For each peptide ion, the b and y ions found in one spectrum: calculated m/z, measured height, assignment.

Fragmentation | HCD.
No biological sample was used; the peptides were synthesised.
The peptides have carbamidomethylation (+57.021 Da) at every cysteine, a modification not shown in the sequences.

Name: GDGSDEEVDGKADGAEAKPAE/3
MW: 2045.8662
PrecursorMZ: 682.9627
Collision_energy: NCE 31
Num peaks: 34
148.060 5 y1
173.056 34 b2
219.098 7 y2
230.077 15 b3
316.150 100 y3
317.109 8 b4
386.695 1 y8++
432.136 6 b5
444.245 12 y4
515.282 14 y5
543.775 4 y11++
561.179 3 b6
572.286 25 y12++
580.739 1 b12++
629.799 32 y13++
644.325 13 y6
679.333 31 y14++
690.221 3 b7
715.362 5 y7
743.855 24 y15++
772.384 12 y8
789.290 2 b8
808.376 16 y16++
865.889 18 y17++
887.411 9 y9
904.317 1 b9
909.405 6 y18++
937.916 11 y19++
958.448 10 y10
1086.543 1 y11
1143.564 3 y12
1160.470 1 b12
1258.591 3 y13
1357.659 1 y14

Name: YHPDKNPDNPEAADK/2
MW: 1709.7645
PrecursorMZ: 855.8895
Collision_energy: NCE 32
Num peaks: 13
147.113 3 y1
262.140 4 y2
301.130 100 b2
333.177 5 y3
404.214 8 y4
630.309 9 y6
705.828 25 y13++
744.352 10 y7
774.358 6 y14++
956.432 23 y9
1070.475 7 y10
1198.570 8 y11
1410.650 47 y13

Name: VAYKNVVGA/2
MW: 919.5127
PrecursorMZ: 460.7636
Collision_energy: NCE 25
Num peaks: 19
147.076 99 y2
171.113 46 b2
246.145 12 y3
334.176 3 b3
338.195 10 b6++
345.213 1 y4
375.711 5 y7++
387.729 5 b7++
411.229 2 y8++
416.240 4 b8++
459.256 2 y5
462.271 3 b4
576.314 12 b5
587.351 13 y6
675.382 100 b6
750.414 70 y7
774.451 58 b7
821.452 30 y8
831.472 8 b8